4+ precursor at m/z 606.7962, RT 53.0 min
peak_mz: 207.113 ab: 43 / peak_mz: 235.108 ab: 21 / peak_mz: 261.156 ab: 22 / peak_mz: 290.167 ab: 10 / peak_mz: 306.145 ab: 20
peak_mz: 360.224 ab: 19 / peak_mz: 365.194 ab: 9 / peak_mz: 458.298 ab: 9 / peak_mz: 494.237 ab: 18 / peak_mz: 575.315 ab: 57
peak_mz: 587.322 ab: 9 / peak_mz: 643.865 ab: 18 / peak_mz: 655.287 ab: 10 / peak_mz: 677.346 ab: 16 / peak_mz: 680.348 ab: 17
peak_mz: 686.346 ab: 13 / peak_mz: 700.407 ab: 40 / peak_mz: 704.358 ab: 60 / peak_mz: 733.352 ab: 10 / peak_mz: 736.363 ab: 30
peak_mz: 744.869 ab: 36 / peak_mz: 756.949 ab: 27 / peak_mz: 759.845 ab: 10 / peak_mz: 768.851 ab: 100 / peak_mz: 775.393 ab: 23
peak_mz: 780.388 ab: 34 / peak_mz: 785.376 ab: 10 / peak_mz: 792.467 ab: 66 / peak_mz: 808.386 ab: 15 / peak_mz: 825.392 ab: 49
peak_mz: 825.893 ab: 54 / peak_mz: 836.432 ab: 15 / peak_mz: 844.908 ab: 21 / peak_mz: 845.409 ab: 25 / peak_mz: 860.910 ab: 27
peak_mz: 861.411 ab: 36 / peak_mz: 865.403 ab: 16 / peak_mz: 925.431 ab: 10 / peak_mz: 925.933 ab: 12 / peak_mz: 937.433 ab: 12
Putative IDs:
1. VQHELEEAEERADIAESQVNK, near certain, 99%
PTMs: none
Precursor error: -0.3 ppm
Intensity explained: 67%
Backbone bonds with an ion: 12 of 20
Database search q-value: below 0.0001
Peak identities:
peak_mz: 207.113 ab: 43 assignment: unassigned / peak_mz: 235.108 ab: 21 assignment: unassigned / peak_mz: 261.156 ab: 22 assignment: y2+ / peak_mz: 290.167 ab: 10 assignment: unassigned / peak_mz: 306.145 ab: 20 assignment: unassigned
peak_mz: 360.224 ab: 19 assignment: y3+ / peak_mz: 365.194 ab: 9 assignment: b3+ / peak_mz: 458.298 ab: 9 assignment: unassigned / peak_mz: 494.237 ab: 18 assignment: b4+ / peak_mz: 575.315 ab: 57 assignment: y5+
peak_mz: 587.322 ab: 9 assignment: unassigned / peak_mz: 643.865 ab: 18 assignment: unassigned / peak_mz: 655.287 ab: 10 assignment: unassigned / peak_mz: 677.346 ab: 16 assignment: unassigned / peak_mz: 680.348 ab: 17 assignment: y12++
peak_mz: 686.346 ab: 13 assignment: y6-H2O+ / peak_mz: 700.407 ab: 40 assignment: unassigned / peak_mz: 704.358 ab: 60 assignment: y6+ / peak_mz: 733.352 ab: 10 assignment: unassigned / peak_mz: 736.363 ab: 30 assignment: b6+
peak_mz: 744.869 ab: 36 assignment: y13++ / peak_mz: 756.949 ab: 27 assignment: unassigned / peak_mz: 759.845 ab: 10 assignment: b13-H2O++ / peak_mz: 768.851 ab: 100 assignment: b13++ / peak_mz: 775.393 ab: 23 assignment: y7+
peak_mz: 780.388 ab: 34 assignment: y14++ / peak_mz: 785.376 ab: 10 assignment: unassigned / peak_mz: 792.467 ab: 66 assignment: unassigned / peak_mz: 808.386 ab: 15 assignment: unassigned / peak_mz: 825.392 ab: 49 assignment: b14++
peak_mz: 825.893 ab: 54 assignment: b14++ isotope / peak_mz: 836.432 ab: 15 assignment: unassigned / peak_mz: 844.908 ab: 21 assignment: y15++ / peak_mz: 845.409 ab: 25 assignment: y15++ isotope / peak_mz: 860.910 ab: 27 assignment: b15++
peak_mz: 861.411 ab: 36 assignment: b15++ isotope / peak_mz: 865.403 ab: 16 assignment: b7+ / peak_mz: 925.431 ab: 10 assignment: b16++ / peak_mz: 925.933 ab: 12 assignment: b16++ isotope / peak_mz: 937.433 ab: 12 assignment: unassigned

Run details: The sample was prepared from Sus scrofa. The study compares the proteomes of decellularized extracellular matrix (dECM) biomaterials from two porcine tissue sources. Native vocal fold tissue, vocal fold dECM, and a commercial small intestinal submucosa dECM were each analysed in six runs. Experimental condition: material: vocal fold; treatment: native (not decellularized). Digestion enzyme: trypsin. What were the spectra measured on? Orbitrap Fusion.